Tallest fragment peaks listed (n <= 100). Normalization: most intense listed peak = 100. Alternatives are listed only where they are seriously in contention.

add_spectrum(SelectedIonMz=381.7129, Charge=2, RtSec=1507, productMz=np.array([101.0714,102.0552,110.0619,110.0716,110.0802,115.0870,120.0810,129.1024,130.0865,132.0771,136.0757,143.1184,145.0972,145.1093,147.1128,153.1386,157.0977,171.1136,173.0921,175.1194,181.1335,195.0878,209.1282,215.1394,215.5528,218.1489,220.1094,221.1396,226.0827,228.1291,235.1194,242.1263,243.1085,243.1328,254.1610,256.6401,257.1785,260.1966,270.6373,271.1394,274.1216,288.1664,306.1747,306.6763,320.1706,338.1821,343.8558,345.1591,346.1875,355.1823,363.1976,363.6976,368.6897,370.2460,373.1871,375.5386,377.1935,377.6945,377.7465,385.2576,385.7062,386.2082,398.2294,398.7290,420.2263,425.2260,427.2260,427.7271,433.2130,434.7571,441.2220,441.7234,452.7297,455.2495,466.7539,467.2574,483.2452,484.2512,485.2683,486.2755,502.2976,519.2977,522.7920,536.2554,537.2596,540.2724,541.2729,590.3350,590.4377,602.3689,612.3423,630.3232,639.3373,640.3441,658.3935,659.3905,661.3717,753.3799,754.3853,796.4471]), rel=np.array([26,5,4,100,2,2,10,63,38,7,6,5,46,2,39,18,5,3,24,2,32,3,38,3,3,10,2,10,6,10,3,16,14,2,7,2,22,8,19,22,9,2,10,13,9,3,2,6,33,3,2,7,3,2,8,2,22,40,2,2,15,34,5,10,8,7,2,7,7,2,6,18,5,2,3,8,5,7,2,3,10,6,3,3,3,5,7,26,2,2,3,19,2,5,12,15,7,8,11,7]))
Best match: TAAVCVAK
Assignment confidence: confident
Competing matches: none
Formula: C32H59N9O10S
Cleavages seen: 6 of 7
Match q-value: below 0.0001
Precursor neutral mass: 761.411 Da
Order not fixed by the main ion series: C5-V6
What each peak is:
ion	m/z
y1-H2O	129.10
y1-NH3	130.09
a2	145.10
y1	147.11
b2	173.09
y2	218.15
y4	420.23
y5	519.30
y6	590.34
y7	661.37

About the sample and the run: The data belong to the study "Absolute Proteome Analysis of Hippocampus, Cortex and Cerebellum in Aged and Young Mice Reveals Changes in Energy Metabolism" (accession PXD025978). The sample was sourced from Mus musculus. Sample conditions: strain: C57BL/10J; extract: SDS lysate, MED FASP LysC and trypsin digest. Peptides were produced with trypsin as the protease. For these measurements the instrument was Q Exactive HF and fragmentation was done by HCD.